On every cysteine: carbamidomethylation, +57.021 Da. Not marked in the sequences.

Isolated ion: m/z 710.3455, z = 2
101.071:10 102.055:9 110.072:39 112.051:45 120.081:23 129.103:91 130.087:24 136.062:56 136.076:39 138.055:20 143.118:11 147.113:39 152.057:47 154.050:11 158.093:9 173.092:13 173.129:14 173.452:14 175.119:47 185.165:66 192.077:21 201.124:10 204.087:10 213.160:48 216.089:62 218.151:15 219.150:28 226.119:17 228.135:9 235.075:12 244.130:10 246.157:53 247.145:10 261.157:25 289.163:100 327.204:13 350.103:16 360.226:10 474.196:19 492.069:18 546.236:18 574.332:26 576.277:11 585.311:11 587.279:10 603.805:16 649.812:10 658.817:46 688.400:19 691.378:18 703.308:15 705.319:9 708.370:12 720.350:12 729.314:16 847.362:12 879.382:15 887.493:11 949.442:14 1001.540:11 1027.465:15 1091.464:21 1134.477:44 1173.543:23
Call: FVACHNPAYVNK - 0.75
Precursor neutral mass: 1418.676 Da
Peak identities: 147.11 -> y1, 261.16 -> y2, 360.23 -> y3, 691.38 -> y6, 1173.54 -> y10, 587.28 -> y10^2, 247.15 -> b2, 729.31 -> b6, 129.10 -> y1-H2O, 130.09 -> y1-NH3, 244.13 -> y2-NH3, 219.15 -> a2, 110.07 -> imm(H), 120.08 -> imm(F), 136.08 -> imm(Y)

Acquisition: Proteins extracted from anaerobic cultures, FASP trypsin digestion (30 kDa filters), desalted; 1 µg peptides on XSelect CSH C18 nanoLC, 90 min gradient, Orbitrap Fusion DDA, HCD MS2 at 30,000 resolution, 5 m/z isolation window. Recorded for this sample: organism: mouse cecal microbiota; treatment: 100% U-13C glucose labelling; medium: deoxygenated M9 medium with 0.3 g/L sodium thioglycolate; setting: anaerobic incubation. Digestion: trypsin. Which instrument and fragmentation? Orbitrap Fusion Lumos and HCD.